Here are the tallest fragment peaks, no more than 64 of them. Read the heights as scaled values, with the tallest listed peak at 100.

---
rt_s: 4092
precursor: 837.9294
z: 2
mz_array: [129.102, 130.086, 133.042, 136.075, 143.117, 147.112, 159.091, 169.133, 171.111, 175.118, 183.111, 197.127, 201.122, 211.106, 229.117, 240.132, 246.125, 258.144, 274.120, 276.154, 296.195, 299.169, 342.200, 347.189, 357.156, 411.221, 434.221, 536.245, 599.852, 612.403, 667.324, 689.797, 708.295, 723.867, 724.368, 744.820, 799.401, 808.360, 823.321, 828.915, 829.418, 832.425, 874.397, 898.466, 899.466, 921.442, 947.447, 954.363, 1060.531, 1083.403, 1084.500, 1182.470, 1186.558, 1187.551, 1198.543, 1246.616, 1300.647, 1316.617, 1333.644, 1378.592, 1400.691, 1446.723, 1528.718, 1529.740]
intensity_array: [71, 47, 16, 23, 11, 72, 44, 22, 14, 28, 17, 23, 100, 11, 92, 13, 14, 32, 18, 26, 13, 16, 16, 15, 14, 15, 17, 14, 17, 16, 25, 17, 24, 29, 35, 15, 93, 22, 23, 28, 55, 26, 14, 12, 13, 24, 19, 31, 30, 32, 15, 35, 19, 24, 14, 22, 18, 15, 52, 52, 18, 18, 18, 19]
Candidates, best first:
  EVISWLDRNQSAEK - almost certain, 99%
Monoisotopic mass: 1673.8373 Da
Precursor mass error: +4.1 ppm
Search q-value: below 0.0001
From protein: Heat shock protein family A (Hsp70) member 8b (HSPA8, A0A671X7J1)
Position in protein: 584-597
Species: Sparus aurata
Measured neutral mass: 1673.844 Da
Order not fixed by the main ion series: E1-V2, R8-Q10
Fragment assignments: y1-H2O at 129.102 | y1-NH3 at 130.086 | y1 at 147.112 | imm(W) at 159.091 | a2 at 201.122 | b2-H2O at 211.106 | b2 at 229.117 | y2-H2O at 258.144 | y2 at 276.154 | b3 at 342.200 | y3 at 347.189 | b4-H2O at 411.221 | y4 at 434.221 | y11^2 at 667.324 | y12^2 at 723.867 | y12^2 iso1 at 724.368 | parent-H2O^2 at 828.915 | parent-NH3^2 at 829.418 | y7 at 832.425 | y8 at 947.447 | y9 at 1060.531 | y10 at 1246.616 | y11-NH3 at 1316.617 | y11 at 1333.644 | y12 at 1446.723 | b13 at 1528.718
Looks chimeric with: VAQPVVEMDGDEMTR, 2+, precursor 838.88. Ions: b2 at 171.111 | y1 at 175.118 | b3 at 299.169 | y4 at 536.245 | y6 at 708.295 | y7 at 823.321 | y8 at 954.363 | y9 at 1083.403 | y10 at 1182.470 | y12 at 1378.592

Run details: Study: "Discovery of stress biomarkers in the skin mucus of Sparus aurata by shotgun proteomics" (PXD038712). The material is from Sparus aurata. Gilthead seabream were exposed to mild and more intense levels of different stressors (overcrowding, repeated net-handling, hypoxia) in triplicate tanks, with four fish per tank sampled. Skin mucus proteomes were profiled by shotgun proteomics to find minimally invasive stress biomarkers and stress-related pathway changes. Experimental condition: material: skin mucus; treatment: hypoxia. Protein cleavage by trypsin. What were the spectra measured on? Q Exactive.